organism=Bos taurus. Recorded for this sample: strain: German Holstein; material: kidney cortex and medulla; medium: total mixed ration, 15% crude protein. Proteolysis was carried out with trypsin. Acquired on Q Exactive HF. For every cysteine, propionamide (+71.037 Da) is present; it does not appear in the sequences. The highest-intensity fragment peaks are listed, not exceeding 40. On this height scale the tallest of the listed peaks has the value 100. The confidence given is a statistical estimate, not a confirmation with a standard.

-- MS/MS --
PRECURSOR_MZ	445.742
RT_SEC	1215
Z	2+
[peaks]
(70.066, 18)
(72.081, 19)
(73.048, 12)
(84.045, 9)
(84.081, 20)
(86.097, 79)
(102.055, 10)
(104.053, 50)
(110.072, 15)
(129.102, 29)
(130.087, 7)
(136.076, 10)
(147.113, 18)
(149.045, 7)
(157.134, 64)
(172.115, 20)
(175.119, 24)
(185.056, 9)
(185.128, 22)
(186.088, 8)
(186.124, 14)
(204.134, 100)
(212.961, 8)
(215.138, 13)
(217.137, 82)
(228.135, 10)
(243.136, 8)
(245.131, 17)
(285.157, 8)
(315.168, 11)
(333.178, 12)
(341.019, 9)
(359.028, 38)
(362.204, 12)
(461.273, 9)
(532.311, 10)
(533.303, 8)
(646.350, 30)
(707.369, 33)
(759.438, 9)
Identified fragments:
217.137,a2
86.097,imm L/I
104.053,imm M
646.350,y6
129.102,y1-H2O
84.081,imm K-NH3
72.081,imm V
147.113,y1
245.131,b2
362.204,y3
315.168,y6-NH3^2
532.311,y5
461.273,y4
759.438,y7
84.045,imm Q-NH3
285.157,internal-NAV
130.087,y1-NH3
Candidate peptides:
  MLNAVQSK: 99%
Calculated monoisotopic mass: 889.4691 Da
Explained intensity: 47%
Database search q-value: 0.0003
From protein: Fucose-1-phosphate guanylyltransferase (FPGT, E1B9U5)
Position in protein: 544-551
Stretches of unproven order: Q6-S7